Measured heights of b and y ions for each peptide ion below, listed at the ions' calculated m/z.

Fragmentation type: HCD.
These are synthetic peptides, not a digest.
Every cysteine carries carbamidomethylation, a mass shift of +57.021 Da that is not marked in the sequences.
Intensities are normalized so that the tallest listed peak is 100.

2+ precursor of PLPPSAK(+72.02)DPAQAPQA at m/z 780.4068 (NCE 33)
211.1441|6% b2;
218.1135|13% y2;
308.1969|2% b3;
315.1663|100% y3;
386.2034|19% y4;
405.2496|1% b4;
439.7345|1% b8^2+;
488.2609|6% b9^2+;
492.2816|1% b5;
514.2620|1% y5;
523.7795|2% b10^2+;
563.3188|3% b6;
623.3273|2% b12^2+;
682.3519|3% y7;
763.4349|8% b7;
878.4618|18% b8;
1046.5516|8% b10;
1174.6102|9% b11;
1245.6473|19% b12

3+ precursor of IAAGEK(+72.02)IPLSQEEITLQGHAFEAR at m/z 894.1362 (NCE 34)
175.1190|100% y1;
185.1284|35% b2;
246.1561|27% y2;
256.1656|13% b3;
313.1870|10% b4;
375.1987|15% y3;
458.2252|30% y8^2+;
522.2671|16% y4;
593.3042|14% y5;
642.3457|21% b6;
730.3631|21% y6;
787.3846|35% y7;
915.4431|29% y8;
963.4894|10% y17^2+;
1028.5272|19% y9;
1129.5748|41% y10;
1242.6589|15% y11;
1371.7015|13% y12

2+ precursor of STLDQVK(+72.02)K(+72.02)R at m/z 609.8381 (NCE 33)
175.1190|20% y1;
189.0870|23% b2;
302.1711|2% b3;
337.7134|1% y4^2+;
375.2350|20% y2;
401.7427|3% y5^2+;
417.1980|9% b4;
459.2562|2% y6^2+;
515.7982|3% y7^2+;
545.2566|3% b5;
566.3220|2% y8^2+;
575.3511|63% y3;
644.3250|2% b6;
674.4196|48% y4;
802.4781|48% y5;
844.4411|1% b7;
917.5051|100% y6;
1030.5891|38% y7;
1044.5571|1% b8;
1131.6368|1% y8

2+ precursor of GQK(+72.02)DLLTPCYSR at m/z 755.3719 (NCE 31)
175.1190|100% y1;
186.0873|63% b2;
262.1510|20% y2;
386.2034|50% b3;
425.2143|14% y3;
501.2303|24% b4;
614.3144|21% b5;
662.8319|10% y10^2+;
727.3985|11% b6;
783.3454|2% y6;
828.4462|5% b7;
896.4294|2% y7;
1009.5135|1% y8;
1324.6566|3% y10;
1452.7151|1% y11

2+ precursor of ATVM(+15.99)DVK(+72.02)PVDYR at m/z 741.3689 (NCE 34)
173.0921|13% b2;
175.1190|99% y1;
338.1823|94% y2;
453.2092|8% y3;
534.2228|8% b5;
649.3304|100% y5;
833.4073|43% b7;
849.4465|67% y6;
948.5149|27% y7;
1063.5419|55% y8;
1210.5773|10% y9

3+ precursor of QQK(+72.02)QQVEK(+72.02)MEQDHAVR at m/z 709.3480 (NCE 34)
175.1190|65% y1;
241.6453|8% y4^2+;
257.1244|23% b2;
274.1874|20% y2;
293.1532|5% b4^2+;
345.2245|29% y3;
357.1825|12% b5^2+;
427.7094|7% y7^2+;
457.2405|29% b3;
482.2834|71% y4;
493.2296|14% y8^2+;
585.2991|6% b4;
593.2877|28% y9^2+;
597.3104|35% y5;
657.8090|16% y10^2+;
707.3432|21% y11^2+;
713.3577|5% b5;
725.3689|41% y6;
771.3725|6% y12^2+;
835.4017|5% y13^2+;
854.4115|81% y7;
935.4598|10% y14^2+;
941.4687|18% b7;
985.4520|100% y8;
1185.5681|48% y9;
1314.6107|44% y10;
1413.6791|18% y11

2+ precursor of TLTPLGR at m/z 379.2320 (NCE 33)
175.1190|48% y1;
215.1390|39% b2;
221.6423|28% y4^2+;
232.1404|14% y2;
272.1661|1% y5^2+;
316.1867|3% b3;
345.2245|33% y3;
442.2773|100% y4;
543.3250|65% y5;
656.4090|3% y6